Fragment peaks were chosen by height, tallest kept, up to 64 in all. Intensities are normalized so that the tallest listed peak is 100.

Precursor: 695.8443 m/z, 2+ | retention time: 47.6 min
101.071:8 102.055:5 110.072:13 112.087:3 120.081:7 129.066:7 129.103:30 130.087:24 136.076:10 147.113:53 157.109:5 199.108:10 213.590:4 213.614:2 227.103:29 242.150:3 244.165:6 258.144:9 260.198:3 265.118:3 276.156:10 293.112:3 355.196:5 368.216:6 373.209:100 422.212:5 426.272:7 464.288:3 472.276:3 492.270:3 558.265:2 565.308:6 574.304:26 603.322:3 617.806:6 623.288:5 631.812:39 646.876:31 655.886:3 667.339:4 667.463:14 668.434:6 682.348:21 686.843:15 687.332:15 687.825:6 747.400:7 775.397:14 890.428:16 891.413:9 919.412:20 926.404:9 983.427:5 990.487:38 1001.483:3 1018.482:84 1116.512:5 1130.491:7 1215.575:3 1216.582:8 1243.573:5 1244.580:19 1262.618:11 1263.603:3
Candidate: GADGVMRTMVPEK (confident, 99%)
Molecular formula: C57H99N17O19S2 | Theoretical neutral mass: 1389.6745 Da | Mass error: -0.3 ppm | Cleavages seen: 9 of 12 | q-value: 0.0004 | From protein: Clathrin coat assembly protein AP180 (Snap91, Q61548) | Residues: 151-163 | Measured neutral mass: 1389.674 Da | Order taken from the database: G4-R7
Peak identities: 147.11: y1; 276.16: y2; 373.21: y3; 472.28: y4; 603.32: y5; 574.30: y10++; 1262.62: y11; 631.81: y11++; 667.34: y12++; 129.07: b2; 687.33: b7; 919.41: b9; 1018.48: b10; 558.27: b11++; 1244.58: b12; 129.10: y1-H2O; 130.09: y1-NH3; 258.14: y2-H2O; 355.20: y3-H2O; 101.07: a2; 891.41: a9; 990.49: a10; 1216.58: a12; 686.84: p-H2O++; 199.11: int PE-CO; 227.10: int PE; 102.06: imm E; 112.09: imm R-NH3

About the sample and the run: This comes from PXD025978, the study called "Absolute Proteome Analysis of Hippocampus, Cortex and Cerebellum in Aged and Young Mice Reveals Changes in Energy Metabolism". Source organism: Mus musculus. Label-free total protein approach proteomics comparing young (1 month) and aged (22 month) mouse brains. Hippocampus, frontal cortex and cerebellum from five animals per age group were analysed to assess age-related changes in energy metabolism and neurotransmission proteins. Brain regions lysed in SDS; MED FASP digestion with LysC then trypsin without cysteine alkylation; LC-MS/MS on Q Exactive HF; MaxQuant analysis with total protein approach quantification. Sample details: strain: C57BL/10J; extract: SDS lysate, MED FASP LysC and trypsin digest. Proteolytic enzyme: trypsin. Peptides were fragmented with HCD and the spectra were recorded on Q Exactive HF.